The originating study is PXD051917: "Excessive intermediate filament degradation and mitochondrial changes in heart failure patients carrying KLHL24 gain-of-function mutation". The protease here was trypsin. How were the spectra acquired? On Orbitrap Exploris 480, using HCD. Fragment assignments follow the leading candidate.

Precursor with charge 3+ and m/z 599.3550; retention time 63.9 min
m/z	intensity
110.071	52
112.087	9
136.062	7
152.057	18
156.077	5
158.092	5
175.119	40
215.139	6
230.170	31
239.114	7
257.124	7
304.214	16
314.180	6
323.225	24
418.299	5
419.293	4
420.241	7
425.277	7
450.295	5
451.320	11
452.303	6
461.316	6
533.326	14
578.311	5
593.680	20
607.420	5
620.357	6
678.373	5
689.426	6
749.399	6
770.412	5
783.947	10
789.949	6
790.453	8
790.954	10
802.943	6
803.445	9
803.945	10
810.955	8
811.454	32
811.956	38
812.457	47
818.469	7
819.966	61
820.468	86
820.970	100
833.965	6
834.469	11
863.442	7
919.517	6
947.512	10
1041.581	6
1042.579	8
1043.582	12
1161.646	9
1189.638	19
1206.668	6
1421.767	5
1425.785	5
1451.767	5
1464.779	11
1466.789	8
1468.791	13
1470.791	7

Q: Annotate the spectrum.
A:
ion	m/z
y1+	175.119
prec-NH3+++	593.680
b7+	1189.638
y2++	304.214
b5+	947.512
a7+	1161.646
immonium R-NH3	112.087
b6-H2O+	1042.579
b4+	818.469
y4++	425.277
a5+	919.517
b3+	689.426
b1+	461.316
y1-NH3+	158.092
y2+	607.420

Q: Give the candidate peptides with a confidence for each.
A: [TMTpro]-RVEEELEK[TMTpro]R
Conf.: probable, 95%

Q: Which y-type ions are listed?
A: y1, y2 and y4.

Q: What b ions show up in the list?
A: b1, b3, b4, b5 and b7.

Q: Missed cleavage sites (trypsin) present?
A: 2: after R1 and K8.

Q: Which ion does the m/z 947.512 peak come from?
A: m/z 947.512 is labelled b5+, which refers to the first 5 residues (RVEEE), charge 1+.